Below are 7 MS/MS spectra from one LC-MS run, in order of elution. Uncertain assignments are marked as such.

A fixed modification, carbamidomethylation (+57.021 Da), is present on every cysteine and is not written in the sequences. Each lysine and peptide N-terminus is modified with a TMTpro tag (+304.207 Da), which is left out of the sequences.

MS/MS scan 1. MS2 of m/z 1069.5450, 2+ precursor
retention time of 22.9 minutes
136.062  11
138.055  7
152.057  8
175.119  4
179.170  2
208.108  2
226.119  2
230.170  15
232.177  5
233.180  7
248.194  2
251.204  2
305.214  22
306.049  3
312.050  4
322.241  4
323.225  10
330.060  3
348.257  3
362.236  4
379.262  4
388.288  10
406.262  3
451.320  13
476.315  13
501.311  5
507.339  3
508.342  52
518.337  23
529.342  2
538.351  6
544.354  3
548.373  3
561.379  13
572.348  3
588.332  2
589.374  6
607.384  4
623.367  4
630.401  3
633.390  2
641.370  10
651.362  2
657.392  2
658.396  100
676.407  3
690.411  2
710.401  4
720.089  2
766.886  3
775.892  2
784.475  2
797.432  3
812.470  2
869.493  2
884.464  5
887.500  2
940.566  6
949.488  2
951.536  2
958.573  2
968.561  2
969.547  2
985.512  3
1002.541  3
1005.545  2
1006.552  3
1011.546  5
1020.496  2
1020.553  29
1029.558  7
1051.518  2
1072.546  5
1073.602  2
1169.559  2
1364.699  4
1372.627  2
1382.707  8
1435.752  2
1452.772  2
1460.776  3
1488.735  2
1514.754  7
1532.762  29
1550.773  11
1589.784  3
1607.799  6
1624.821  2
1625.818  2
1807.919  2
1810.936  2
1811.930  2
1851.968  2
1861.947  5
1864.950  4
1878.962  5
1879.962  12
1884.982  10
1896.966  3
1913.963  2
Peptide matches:
  GRAS(+79.97)PGGVSTSSSDGK (95%)
Chemical formula: C72[13C]14H147N22[15N]4O34P
Bond coverage: 12 of 15
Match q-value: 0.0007
Peak annotations:
y1 451.320
y2 508.342
y3 623.367
y4 710.401
y5 797.432
y6 884.464
y7 985.512
y8 1072.546
y12 1382.707
b1 362.236
b2 518.337
b3 589.374
y12-H2O 1364.699
b2-NH3 501.311
b3-NH3 572.348
b4-H3PO4 658.396
b6-H3PO4 812.470
b7-H3PO4 869.493
b8-H3PO4 968.561
b14-H3PO4 1532.762
b14-H3PO4++ 766.886
b15-H3PO4 1589.784
a3 561.379
prec-H3PO4++ 1020.553
cleaved tag 305.214

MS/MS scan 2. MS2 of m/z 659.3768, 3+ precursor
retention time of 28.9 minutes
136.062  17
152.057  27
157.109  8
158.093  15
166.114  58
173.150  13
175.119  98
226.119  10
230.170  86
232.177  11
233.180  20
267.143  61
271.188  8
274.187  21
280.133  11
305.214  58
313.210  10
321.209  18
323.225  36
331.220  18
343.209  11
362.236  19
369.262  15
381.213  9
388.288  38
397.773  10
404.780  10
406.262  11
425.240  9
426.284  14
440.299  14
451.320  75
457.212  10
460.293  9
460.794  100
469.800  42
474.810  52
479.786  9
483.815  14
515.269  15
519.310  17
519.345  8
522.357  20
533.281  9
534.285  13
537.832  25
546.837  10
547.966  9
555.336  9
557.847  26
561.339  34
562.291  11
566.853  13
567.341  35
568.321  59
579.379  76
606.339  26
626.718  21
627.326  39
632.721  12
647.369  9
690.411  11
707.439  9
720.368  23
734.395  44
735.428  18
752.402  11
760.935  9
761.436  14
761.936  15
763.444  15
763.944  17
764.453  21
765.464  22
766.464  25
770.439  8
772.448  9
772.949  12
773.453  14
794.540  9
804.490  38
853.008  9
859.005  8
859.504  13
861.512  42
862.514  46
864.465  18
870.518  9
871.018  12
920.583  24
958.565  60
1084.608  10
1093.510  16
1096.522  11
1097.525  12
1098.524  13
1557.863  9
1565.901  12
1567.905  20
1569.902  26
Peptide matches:
  GKGS(+79.97)PGPQGAK (99%)
Chemical formula: C65[13C]21H146N17[15N]6O26P
Bond coverage: 10 of 10
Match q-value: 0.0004
Peak annotations:
y1 451.320
y2 522.357
y3 579.379
y4 707.439
y5 804.490
y6 861.512
y7 958.565
y7++ 479.786
b1 362.236
b2 794.540
b2++ 397.773
b3++ 426.284
y4-NH3 690.411
y9-H3PO4 1084.608
b4-H3PO4 920.583
b4-H3PO4++ 460.794
b6-H3PO4++ 537.832
prec-H3PO4+++ 626.718
cleaved tag 305.214
y6 M+1 862.514

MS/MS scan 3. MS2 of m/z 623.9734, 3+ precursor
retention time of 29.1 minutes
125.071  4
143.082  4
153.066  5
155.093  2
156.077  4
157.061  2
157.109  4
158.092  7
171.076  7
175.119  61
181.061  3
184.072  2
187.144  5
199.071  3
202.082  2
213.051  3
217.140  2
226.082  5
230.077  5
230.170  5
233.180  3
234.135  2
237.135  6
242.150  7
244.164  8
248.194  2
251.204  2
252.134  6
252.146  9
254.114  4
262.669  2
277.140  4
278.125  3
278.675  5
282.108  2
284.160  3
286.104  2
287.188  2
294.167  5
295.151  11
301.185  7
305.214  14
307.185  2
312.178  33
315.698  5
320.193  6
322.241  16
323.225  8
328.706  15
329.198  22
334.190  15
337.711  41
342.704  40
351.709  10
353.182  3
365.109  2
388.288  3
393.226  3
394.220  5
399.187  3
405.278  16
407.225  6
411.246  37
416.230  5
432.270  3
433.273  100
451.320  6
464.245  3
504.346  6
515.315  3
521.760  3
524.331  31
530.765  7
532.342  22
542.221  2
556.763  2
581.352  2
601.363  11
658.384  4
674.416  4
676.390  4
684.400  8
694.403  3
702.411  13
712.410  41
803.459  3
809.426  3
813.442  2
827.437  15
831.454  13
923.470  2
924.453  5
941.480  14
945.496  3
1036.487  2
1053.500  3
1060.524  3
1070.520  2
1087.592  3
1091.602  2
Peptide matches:
  QVS(+79.97)TENDSTLVHR (95%)
Chemical formula: C68[13C]7H126N21[15N]2O30P
Bond coverage: 10 of 12
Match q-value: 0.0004
Peak annotations:
y1 175.119
y2 312.178
y3 411.246
y4 524.331
y4++ 262.669
y6 712.410
y7 827.437
y8 941.480
y9 1070.520
b1 433.273
b2 532.342
y1-H2O 157.109
y1-NH3 158.092
y2-H2O 294.167
y2-NH3 295.151
y3-NH3 394.220
y6-H2O 694.403
y7-H2O 809.426
y8-H2O 923.470
y8-NH3 924.453
y9-NH3 1053.500
b2-NH3 515.315
b3-H3PO4 601.363
b4-H3PO4 702.411
b5-H3PO4 831.454
b6-H3PO4 945.496
b7-H3PO4 1060.524
a1 405.278
a2 504.346
int ND-CO 202.082
int ND 230.077
int VH 237.135
cleaved tag 305.214

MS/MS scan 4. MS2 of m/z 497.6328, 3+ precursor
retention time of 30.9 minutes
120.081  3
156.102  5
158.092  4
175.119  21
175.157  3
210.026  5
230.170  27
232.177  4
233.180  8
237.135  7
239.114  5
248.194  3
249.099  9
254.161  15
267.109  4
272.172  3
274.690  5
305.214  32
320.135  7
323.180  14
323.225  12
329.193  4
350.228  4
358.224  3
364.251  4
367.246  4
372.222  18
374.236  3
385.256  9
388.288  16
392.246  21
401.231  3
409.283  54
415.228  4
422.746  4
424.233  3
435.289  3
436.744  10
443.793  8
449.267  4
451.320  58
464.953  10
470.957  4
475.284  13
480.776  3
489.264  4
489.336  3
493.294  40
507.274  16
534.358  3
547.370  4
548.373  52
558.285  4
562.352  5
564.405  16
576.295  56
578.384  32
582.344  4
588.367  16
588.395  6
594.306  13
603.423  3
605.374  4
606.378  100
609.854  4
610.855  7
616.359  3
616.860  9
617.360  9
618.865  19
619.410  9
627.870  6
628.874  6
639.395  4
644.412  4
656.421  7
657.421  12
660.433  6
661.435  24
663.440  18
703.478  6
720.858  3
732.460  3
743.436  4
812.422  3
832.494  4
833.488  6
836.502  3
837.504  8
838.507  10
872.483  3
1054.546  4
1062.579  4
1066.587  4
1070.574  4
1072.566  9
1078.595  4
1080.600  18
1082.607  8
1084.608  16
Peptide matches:
  STLHEAPK (99%)
Chemical formula: C54[13C]14H113N13[15N]4O19
Bond coverage: 7 of 7
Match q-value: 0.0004
Peak annotations:
y1 451.320
y2 548.373
y2++ 274.690
y3 619.410
b1 392.246
b2 493.294
b3 606.378
b4 743.436
b4++ 372.222
b5 872.483
b5++ 436.744
b2-H2O 475.284
b3-H2O 588.367
a1 364.251
a3 578.384
cleaved tag 305.214

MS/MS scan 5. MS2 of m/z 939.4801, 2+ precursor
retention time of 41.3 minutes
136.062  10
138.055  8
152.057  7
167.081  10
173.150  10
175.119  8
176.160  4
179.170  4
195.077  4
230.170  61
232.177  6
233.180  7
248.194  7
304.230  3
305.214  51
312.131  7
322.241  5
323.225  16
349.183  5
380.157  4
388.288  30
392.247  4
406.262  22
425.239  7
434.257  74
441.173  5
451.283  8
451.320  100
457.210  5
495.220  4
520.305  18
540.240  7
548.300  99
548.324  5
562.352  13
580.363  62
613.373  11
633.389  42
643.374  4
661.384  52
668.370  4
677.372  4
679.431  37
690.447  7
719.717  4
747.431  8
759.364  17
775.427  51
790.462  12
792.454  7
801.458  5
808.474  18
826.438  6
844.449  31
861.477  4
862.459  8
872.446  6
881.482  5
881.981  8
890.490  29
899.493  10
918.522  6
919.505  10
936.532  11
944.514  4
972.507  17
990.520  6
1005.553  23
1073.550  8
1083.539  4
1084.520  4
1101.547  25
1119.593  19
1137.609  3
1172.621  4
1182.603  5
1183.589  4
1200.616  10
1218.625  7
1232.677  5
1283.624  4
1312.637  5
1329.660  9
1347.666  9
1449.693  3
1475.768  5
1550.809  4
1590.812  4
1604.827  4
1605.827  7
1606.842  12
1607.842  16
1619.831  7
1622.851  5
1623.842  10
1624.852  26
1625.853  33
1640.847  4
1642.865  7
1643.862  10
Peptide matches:
  ENINS(+79.97)QEVEK (99%)
Chemical formula: C64[13C]14H131N16[15N]4O30P
Bond coverage: 9 of 9
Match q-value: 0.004
Peak annotations:
y1 451.320
y2 580.363
y3 679.431
y4 808.474
y5 936.532
b1 434.257
b2 548.300
b3 661.384
b4 775.427
y2-H2O 562.352
y4-H2O 790.462
y5-H2O 918.522
y5-NH3 919.505
y6-H3PO4 1005.553
y7-H3PO4 1119.593
y8-H3PO4 1232.677
y8-H2O 1312.637
b3-H2O 643.374
b5-H3PO4 844.449
b6-H3PO4 972.507
b7-H3PO4 1101.547
b8-H3PO4 1200.616
b9-H3PO4 1329.660
a1 406.262
a2 520.305
a3 633.389
a4 747.431
prec-H3PO4++ 890.490
cleaved tag 305.214

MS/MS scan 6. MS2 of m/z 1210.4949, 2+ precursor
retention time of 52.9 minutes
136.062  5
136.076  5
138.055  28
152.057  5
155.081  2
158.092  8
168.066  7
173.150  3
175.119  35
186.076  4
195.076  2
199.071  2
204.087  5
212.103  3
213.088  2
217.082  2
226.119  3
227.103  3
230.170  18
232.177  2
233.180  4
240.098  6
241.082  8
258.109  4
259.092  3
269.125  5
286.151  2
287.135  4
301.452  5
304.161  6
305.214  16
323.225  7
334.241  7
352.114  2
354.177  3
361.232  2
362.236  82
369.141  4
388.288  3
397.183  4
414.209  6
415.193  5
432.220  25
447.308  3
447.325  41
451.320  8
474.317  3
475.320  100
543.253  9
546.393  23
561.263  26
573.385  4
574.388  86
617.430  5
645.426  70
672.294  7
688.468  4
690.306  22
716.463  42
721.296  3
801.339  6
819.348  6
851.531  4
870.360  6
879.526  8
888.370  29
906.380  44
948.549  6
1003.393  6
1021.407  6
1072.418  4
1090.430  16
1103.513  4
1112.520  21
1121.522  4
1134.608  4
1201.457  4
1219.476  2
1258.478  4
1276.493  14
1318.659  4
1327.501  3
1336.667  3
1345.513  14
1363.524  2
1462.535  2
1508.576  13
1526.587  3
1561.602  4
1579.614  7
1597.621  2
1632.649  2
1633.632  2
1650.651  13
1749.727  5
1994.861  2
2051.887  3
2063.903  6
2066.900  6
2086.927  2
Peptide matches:
  GLVAAYS(+79.97)GES(+79.97)DSEEEQER (75%)
  GLVAAYS(+79.97)GESDS(+79.97)EEEQER (25%)
Positional isomers that this scan does not fully resolve.
Peak annotations for the first candidate:
y1 175.119
y2 304.161
y3 432.220
y4 561.263
y5 690.306
y6 819.348
y7 906.380
y8 1021.407
b1 362.236
b2 475.320
b3 574.388
b4 645.426
b5 716.463
b6 879.526
y1-NH3 158.092
y2-H2O 286.151
y2-NH3 287.135
y3-H2O 414.209
y3-NH3 415.193
y4-H2O 543.253
y5-H2O 672.294
y6-H2O 801.339
y7-H2O 888.370
y8-H2O 1003.393
y9-H3PO4 1090.430
y10-H3PO4 1219.476
y11-H3PO4 1276.493
b7-H3PO4 948.549
b9-H3PO4 1134.608
a1 334.241
a2 447.325
a3 546.393
a4 617.430
a5 688.468
a6 851.531
int SE-H2O 199.071
int SE 217.082
int EQ-H2O 240.098
int EE-H2O 241.082
int EQ 258.109
int EE 259.092
imm Y 136.076
cleaved tag 305.214

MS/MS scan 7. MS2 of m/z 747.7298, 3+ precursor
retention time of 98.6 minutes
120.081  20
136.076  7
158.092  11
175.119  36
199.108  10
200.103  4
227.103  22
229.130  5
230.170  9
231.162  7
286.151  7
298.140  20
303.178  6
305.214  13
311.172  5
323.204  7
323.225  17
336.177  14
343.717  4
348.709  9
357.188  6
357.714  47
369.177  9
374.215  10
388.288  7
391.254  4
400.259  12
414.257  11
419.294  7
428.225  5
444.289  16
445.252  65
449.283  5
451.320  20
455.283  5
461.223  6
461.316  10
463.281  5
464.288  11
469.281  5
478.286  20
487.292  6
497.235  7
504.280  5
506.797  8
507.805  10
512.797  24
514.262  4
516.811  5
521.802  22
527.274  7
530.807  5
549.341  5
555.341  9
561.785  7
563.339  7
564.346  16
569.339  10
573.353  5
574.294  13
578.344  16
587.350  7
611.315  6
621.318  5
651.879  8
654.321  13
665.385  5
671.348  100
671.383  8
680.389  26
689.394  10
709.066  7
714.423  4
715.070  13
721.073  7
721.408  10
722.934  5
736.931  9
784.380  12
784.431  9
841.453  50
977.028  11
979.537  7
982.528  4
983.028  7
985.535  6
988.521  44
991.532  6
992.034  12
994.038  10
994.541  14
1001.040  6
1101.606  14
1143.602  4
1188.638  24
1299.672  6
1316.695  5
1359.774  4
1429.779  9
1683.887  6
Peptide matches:
  RPSS(+79.97)LQSLFGLPEAAGAR (95%)
Chemical formula: C89[13C]7H159N26[15N]2O31P
Bond coverage: 15 of 17
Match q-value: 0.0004
Peak annotations:
y1 175.119
y3 303.178
y4 374.215
y5 445.252
y6 574.294
y7 671.348
y7++ 336.177
y8 784.431
y9 841.453
y10 988.521
y11 1101.606
y12 1188.638
y13 1316.695
y14 1429.779
b1 461.316
b1++ 231.162
b3++ 323.204
b6++ 527.274
y1-NH3 158.092
y2-NH3 229.130
y3-NH3 286.151
y4-NH3 357.188
y5-NH3 428.225
y7-NH3 654.321
y13-NH3 1299.672
b4-H3PO4 714.423
b4-H3PO4++ 357.714
b5-H3PO4++ 414.257
b6-H3PO4++ 478.286
b7-H3PO4++ 521.802
b7-H2O++ 561.785
b8-H3PO4++ 578.344
b9-H3PO4++ 651.879
b10-H3PO4 1359.774
b10-H3PO4++ 680.389
b11-H3PO4++ 736.931
prec-H3PO4+++ 715.070
int PE-CO 199.108
int AAG 200.103
int PE 227.103
int PEA 298.140
int PEAA 369.177
int PEAAGA 497.235
imm F 120.081
cleaved tag 305.214

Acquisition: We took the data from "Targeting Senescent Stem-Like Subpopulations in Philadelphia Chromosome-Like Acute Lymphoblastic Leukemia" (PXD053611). Sample organism: Mus musculus. The study looks for mechanisms of therapeutic escape in CRLF2-rearranged Ph-like acute lymphoblastic leukemia patient-derived xenografts treated in vivo with the JAK inhibitor ruxolitinib. Leukemia cells harvested at five treatment timepoints from two xenograft models were combined in one TMT16 phosphoproteomics pool. The pool was fractionated, and each run is one fraction. Sample details: run type: fraction series; material: leukemia cells from xenograft; health: CRLF2-rearranged Ph-like B-cell acute lymphoblastic leukemia; treatment: ruxolitinib in vivo; extract: TiO2 phosphopeptide enrichment; mixed channels: ruxolitinib 0, 3, 7, 28, 56 days in two xenograft models; fraction: 16. The peptides result from digestion with trypsin. Instrument = Q Exactive HF; fragmentation = HCD.